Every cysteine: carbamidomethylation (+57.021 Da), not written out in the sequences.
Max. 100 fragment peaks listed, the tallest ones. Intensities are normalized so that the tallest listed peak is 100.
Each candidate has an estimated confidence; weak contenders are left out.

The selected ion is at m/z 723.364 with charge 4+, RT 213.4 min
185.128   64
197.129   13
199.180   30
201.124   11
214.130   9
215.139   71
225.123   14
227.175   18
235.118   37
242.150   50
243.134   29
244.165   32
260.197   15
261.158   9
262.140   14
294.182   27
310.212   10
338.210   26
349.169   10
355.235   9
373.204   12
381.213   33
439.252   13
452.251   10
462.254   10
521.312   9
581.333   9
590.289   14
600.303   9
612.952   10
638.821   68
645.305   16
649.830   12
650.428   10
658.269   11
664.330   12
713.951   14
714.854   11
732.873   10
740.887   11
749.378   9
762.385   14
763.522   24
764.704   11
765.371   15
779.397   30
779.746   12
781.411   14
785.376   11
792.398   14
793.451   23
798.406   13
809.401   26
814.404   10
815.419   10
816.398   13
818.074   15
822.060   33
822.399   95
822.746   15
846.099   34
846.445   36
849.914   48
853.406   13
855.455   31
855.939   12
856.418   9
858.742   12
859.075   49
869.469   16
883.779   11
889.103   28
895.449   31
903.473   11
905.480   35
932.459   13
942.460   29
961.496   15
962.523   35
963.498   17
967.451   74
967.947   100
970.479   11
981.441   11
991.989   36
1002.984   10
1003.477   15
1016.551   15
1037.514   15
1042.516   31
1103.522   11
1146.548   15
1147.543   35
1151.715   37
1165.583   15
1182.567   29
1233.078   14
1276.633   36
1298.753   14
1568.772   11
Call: ALLQTASSLAPHMYEPHFNFATISDK selected as M+1
Match confidence: 80%
Other contenders: ALLQ[Deamidated]TASSLAPHMYEPHFNFATISDK, 10%
A deamidated peptide is hard to tell from a heavier isotope of the unmodified one.
Protein match: Tetratricopeptide repeat protein 8 (TTC8, Q8TAM2)
Position in protein: 478-503
Measured neutral mass: 2889.427 Da (M+1 peak)
Peaks accounted for for the leading candidate:
y2+ 262.140
y3+ 349.169
y4+ 462.254
y7+ 781.411
y8+ 895.449
y9+ 1042.516
y10++ 590.289
y11+ 1276.633
y11++ 638.821
y15+++ 612.952
y16++ 967.451
y16+++ 645.305
y17++ 1002.984
y20++ 1146.548
y20+++ 764.704
y22+++ 822.060
b2+ 185.128
b16++ 855.939
b6-NH3+ 581.333
b15-H2O++ 798.406
internal LLQ 355.235
internal PHMYE 658.269
y22+++ iso1 822.399
y16++ iso1 967.947

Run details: This one is from Homo sapiens. Recorded for this sample: material: cell lysate tryptic digest; method: 1D RP UHPLC-MS/MS, 360 min gradient. Enzyme used for proteolysis: trypsin. Frag. method: HCD.